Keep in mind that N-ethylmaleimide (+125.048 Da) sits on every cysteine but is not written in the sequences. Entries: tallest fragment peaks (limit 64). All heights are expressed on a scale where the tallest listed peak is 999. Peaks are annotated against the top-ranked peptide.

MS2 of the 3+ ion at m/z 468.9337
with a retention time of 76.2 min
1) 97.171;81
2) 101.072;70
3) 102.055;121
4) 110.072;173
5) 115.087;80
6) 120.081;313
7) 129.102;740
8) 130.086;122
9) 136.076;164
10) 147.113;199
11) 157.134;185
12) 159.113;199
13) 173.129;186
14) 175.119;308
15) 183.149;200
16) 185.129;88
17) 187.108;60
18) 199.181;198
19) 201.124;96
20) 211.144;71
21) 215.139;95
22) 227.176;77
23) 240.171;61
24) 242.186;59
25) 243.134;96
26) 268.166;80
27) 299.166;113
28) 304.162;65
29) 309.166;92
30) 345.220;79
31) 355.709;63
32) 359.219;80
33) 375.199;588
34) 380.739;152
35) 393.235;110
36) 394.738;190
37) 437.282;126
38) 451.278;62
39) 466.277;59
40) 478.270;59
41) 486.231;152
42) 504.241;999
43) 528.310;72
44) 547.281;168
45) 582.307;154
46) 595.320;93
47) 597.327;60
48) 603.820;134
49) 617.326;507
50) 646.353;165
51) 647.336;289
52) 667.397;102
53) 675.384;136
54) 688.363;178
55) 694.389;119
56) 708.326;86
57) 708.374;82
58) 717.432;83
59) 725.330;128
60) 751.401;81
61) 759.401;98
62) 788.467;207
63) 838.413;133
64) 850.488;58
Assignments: 175.119 y1 +R, 304.162 y2 +E, 375.199 y3 +A, 504.241 y4 +E, 617.326 y5 +L, 309.166 y5++, 688.363 y6 +A, 759.401 y7 +A, 582.307 y10++ +KFE, 646.353 y11++ +K, 242.186 b2 +LK, 717.432 b6, 359.219 b6++, 788.467 b7 +A, 394.738 b7++, 451.278 b8++ +L, 486.231 y4-H2O, 157.134 internal AL-CO, 185.129 internal AL, 215.139 internal LE-CO, 243.134 internal LE, 102.055 imm. E, 120.081 imm. F
Match: LKKFEAALEAER [99%]
Modified residues: none; Molecular formula: C63H105N17O19; Error: +1.4 ppm; Share of listed intensity explained: 48%; Bonds covered: 9 of 11; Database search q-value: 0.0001; Protein: Eukaryotic translation initiation factor 3 subunit A (eIF3a, Q9VN25); Taxon: Drosophila melanogaster; Order not shown by the fragments: K3-E5

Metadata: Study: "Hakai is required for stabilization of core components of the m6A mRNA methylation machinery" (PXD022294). The sample comes from Drosophila melanogaster. Conditions of this sample: strain: S2R+; material: cells; genotype: control knockdown (lacZ dsRNA). The peptides come from proteins digested with trypsin. Acquired on Q Exactive Plus with HCD.